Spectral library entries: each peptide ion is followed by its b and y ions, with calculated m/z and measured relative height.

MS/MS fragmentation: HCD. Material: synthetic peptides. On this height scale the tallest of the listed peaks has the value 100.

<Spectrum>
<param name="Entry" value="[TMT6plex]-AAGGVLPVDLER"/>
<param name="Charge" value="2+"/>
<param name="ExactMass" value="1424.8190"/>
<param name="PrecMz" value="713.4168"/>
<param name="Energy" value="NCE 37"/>
<mz>175.119 301.207 304.162 372.244 417.246 429.266 486.287 532.273 585.356 698.440 728.394 841.478 894.561 940.546 997.568 1009.588 1054.589 1125.626 1251.715</mz>
<intensity>93 51 7 23 100 9 22 5 48 46 10 4 2 1 2 12 6 9 3</intensity>
<annotation>"y1" "b1" "y2" "b2" "y3" "b3" "b4" "y4" "b5" "b6" "y6" "y7" "b8" "y8" "y9" "b9" "y10" "y11" "b11"</annotation>
</Spectrum>

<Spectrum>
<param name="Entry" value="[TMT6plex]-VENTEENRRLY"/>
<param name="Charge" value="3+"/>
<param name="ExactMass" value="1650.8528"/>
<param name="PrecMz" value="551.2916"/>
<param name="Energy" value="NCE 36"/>
<mz>182.081 295.165 304.187 329.239 361.209 425.730 451.266 458.281 490.251 540.775 572.324 597.797 601.304 662.318 673.372 721.410 802.414 850.453 931.457 979.496 1045.500</mz>
<intensity>24 6 2 50 50 37 18 93 4 4 100 16 16 26 61 5 39 4 21 2 4</intensity>
<annotation>"y1" "y2" "y4^2+" "b1" "y5^2+" "y6^2+" "y3" "b2" "y7^2+" "y8^2+" "b3" "y9^2+" "b8^2+" "y10^2+" "b4" "y5" "b5" "y6" "b6" "y7" "b7"</annotation>
</Spectrum>

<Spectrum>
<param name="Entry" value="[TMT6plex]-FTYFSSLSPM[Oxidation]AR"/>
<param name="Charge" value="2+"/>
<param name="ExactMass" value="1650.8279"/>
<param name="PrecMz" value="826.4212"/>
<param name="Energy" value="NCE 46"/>
<mz>175.119 246.156 377.239 478.286 641.350 788.418 875.450 962.482 1075.566 1162.598</mz>
<intensity>100 38 86 77 80 44 41 36 8 4</intensity>
<annotation>"y1" "y2" "b1" "b2" "b3" "b4" "b5" "b6" "b7" "b8"</annotation>
</Spectrum>

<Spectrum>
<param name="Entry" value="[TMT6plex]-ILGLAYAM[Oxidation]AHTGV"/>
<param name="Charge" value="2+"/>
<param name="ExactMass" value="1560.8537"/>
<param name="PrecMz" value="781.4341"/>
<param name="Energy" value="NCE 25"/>
<mz>276.155 343.254 413.214 456.338 484.251 513.360 626.444 631.287 643.860 694.384 697.481 702.324 722.895 860.544 865.387 931.581 936.424 1078.617 1106.530 1149.654 1219.614</mz>
<intensity>5 23 30 14 12 5 10 6 80 100 17 5 31 11 4 11 2 10 4 15 5</intensity>
<annotation>"y3" "b1" "y4" "b2" "y5" "b3" "b4" "y6" "b10^2+" "b11^2+" "b5" "y7" "b12^2+" "b6" "y8" "b7" "y9" "b8" "y11" "b9" "y12"</annotation>
</Spectrum>

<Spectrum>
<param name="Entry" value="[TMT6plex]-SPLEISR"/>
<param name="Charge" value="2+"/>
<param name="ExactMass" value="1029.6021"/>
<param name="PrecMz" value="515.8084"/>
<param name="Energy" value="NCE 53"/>
<mz>175.119 262.151 317.202 375.235 414.255 504.278 527.339 617.362 656.382 714.414</mz>
<intensity>88 21 100 25 9 7 39 4 22 8</intensity>
<annotation>"y1" "y2" "b1" "y3" "b2" "y4" "b3" "y5" "b4" "y6"</annotation>
</Spectrum>

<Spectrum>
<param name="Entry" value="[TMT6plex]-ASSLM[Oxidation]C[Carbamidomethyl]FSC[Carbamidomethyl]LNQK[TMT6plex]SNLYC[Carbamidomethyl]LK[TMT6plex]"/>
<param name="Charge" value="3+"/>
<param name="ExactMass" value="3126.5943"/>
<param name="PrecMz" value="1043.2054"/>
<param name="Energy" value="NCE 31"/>
<mz>301.207 376.276 388.239 475.271 489.360 588.355 649.390 806.468 812.454 863.490 925.538 1001.502 1039.581 1126.613 1158.581</mz>
<intensity>50 75 25 25 25 50 75 25 75 50 25 50 50 100 25</intensity>
<annotation>"b1" "y1" "b2" "b3" "y2" "b4" "y3" "y9^2+" "y4" "y10^2+" "y5" "b13^2+" "y6" "y7" "b16^2+"</annotation>
</Spectrum>

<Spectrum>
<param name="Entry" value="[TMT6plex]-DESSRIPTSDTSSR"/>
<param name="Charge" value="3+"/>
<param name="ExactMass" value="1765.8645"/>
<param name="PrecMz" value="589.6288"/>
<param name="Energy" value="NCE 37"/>
<mz>175.119 345.197 402.706 425.699 450.231 459.248 474.240 558.298 561.272 565.258 601.814 647.323 648.304 652.290 659.328 709.852 711.845 753.368 796.884 850.390 963.474</mz>
<intensity>35 22 83 22 83 13 17 4 17 4 4 17 13 17 100 13 30 26 17 70 17</intensity>
<annotation>"y1" "b1" "b5^2+" "y8^2+" "y4" "b6^2+" "b2" "b8^2+" "b3" "y5" "b9^2+" "y12^2+" "b4" "y6" "b10^2+" "b11^2+" "y13^2+" "b12^2+" "b13^2+" "y8" "y9"</annotation>
</Spectrum>

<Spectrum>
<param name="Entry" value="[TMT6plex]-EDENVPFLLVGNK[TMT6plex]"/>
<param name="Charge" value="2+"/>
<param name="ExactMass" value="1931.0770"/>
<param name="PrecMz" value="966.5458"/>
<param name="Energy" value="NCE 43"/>
<mz>359.213 376.276 474.240 490.319 547.340 603.282 646.409 717.325 759.493 816.394 872.577 913.446 1019.645 1060.515 1116.698 1173.599 1286.683</mz>
<intensity>39 31 79 15 49 43 21 100 12 36 5 5 2 11 13 5 1</intensity>
<annotation>"b1" "y1" "b2" "y2" "y3" "b3" "y4" "b4" "y5" "b5" "y6" "b6" "y7" "b7" "y8" "b8" "b9"</annotation>
</Spectrum>

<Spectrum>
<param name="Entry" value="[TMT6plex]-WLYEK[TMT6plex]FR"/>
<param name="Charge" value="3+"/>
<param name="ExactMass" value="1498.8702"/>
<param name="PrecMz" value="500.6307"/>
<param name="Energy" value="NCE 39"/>
<mz>175.119 322.187 340.226 404.748 416.250 486.279 529.334 542.821 589.852 679.445 692.397 808.488 821.440 971.551 1084.635</mz>
<intensity>100 17 40 5 93 16 95 36 42 9 39 11 34 30 34</intensity>
<annotation>"y1" "y2" "y3^2+" "y4^2+" "b1" "y5^2+" "b2" "y6^2+" "b5^2+" "y3" "b3" "y4" "b4" "y5" "y6"</annotation>
</Spectrum>

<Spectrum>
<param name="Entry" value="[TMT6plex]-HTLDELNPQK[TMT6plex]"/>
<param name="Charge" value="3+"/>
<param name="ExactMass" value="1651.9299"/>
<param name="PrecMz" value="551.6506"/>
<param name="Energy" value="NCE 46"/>
<mz>184.118 234.642 291.184 301.197 348.698 367.229 376.276 413.219 468.277 504.334 581.361 601.387 696.388 715.430 825.430 938.514 1052.557</mz>
<intensity>7 16 3 22 58 76 100 7 62 71 17 73 95 4 34 2 1</intensity>
<annotation>"b1^2+" "b2^2+" "b3^2+" "y3^2+" "b4^2+" "b1" "y1" "b5^2+" "b2" "y2" "b3" "y3" "b4" "y4" "b5" "b6" "b7"</annotation>
</Spectrum>

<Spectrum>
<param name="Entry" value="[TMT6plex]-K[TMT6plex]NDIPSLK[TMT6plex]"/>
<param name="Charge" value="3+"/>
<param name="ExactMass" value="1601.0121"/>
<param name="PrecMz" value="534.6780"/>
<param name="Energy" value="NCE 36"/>
<mz>294.218 337.226 351.239 376.276 408.753 465.295 489.360 513.821 557.337 576.392 613.879 673.445 786.529 816.498 901.556 929.582</mz>
<intensity>1 5 1 7 100 16 5 2 3 8 1 34 12 9 1 4</intensity>
<annotation>"b1^2+" "y4^2+" "b2^2+" "y1" "b3^2+" "b4^2+" "y2" "b5^2+" "b6^2+" "y3" "b7^2+" "y4" "y5" "b3" "y6" "b4"</annotation>
</Spectrum>

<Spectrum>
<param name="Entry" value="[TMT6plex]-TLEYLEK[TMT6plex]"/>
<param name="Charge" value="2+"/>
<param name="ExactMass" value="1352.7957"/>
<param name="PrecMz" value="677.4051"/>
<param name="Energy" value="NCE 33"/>
<mz>331.218 376.276 444.302 505.318 573.345 618.402 736.408 781.466 849.492 910.508 978.535 1023.592</mz>
<intensity>79 93 52 54 100 51 55 62 33 34 28 30</intensity>
<annotation>"b1" "y1" "b2" "y2" "b3" "y3" "b4" "y4" "b5" "y5" "b6" "y6"</annotation>
</Spectrum>

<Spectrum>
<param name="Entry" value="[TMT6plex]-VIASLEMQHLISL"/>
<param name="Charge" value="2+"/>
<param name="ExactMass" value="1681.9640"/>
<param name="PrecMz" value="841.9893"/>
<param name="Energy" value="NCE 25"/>
<mz>110.071 219.134 329.239 442.323 445.302 513.360 582.361 619.842 676.384 710.420 713.476 732.926 776.442 973.559 1101.618 1238.677 1241.656</mz>
<intensity>8 2 4 2 1 3 6 74 100 1 1 95 25 4 16 1 1</intensity>
<annotation>"imm. H" "y2" "b1" "b2" "y4" "b3" "y5" "b9^2+" "b10^2+" "y6" "b5" "b11^2+" "b12^2+" "b7" "b8" "b9" "y11"</annotation>
</Spectrum>

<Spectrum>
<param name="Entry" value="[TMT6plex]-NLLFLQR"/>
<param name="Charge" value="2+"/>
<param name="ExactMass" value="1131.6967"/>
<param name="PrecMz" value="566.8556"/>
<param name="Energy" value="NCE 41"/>
<mz>175.119 303.178 344.213 416.262 457.297 563.330 570.381 676.414 717.450 789.498 830.534</mz>
<intensity>83 13 46 9 74 14 100 13 65 12 12</intensity>
<annotation>"y1" "y2" "b1" "y3" "b2" "y4" "b3" "y5" "b4" "y6" "b5"</annotation>
</Spectrum>